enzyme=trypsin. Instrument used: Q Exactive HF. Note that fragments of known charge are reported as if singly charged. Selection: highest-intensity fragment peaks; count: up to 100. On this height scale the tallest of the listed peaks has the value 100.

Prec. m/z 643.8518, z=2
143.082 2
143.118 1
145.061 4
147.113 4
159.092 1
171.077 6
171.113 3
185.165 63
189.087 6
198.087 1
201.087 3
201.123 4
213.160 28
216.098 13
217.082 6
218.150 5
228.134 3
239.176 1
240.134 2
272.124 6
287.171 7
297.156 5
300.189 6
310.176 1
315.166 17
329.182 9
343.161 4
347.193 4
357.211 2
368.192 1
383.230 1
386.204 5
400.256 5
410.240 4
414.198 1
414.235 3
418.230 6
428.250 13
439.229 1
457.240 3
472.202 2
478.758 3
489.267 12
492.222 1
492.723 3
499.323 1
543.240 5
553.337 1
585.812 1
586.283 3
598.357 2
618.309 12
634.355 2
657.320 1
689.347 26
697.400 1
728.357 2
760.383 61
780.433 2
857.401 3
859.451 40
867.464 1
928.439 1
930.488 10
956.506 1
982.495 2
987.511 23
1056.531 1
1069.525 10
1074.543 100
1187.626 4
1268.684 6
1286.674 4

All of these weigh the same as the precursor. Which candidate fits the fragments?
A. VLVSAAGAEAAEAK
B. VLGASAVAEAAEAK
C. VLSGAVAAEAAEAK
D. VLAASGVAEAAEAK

C; VLSGAVAAEAAEAK.

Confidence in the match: very strong
Matched peaks:
147.113	y1+
218.150	y2+
347.193	y3+
418.230	y4+
489.267	y5+
618.309	y6+
689.347	y7+
760.383	y8+
859.451	y9+
930.488	y10+
987.511	y11+
1074.543	y12+
1187.626	y13+
213.160	b2+
300.189	b3+
357.211	b4+
428.250	b5+
598.357	b7+
201.123	y2-NH3+
329.182	y3-H2O+
1056.531	y12-H2O+
410.240	b5-H2O+
185.165	a2+
400.256	a5+
143.082	int AA
143.118	int AV-CO
145.061	int SG
171.113	int AV
198.087	int SGA-H2O
201.087	int AE
216.098	int SGA
228.134	int GAV
272.124	int AAE
315.166	int SGAV
343.161	int AAEA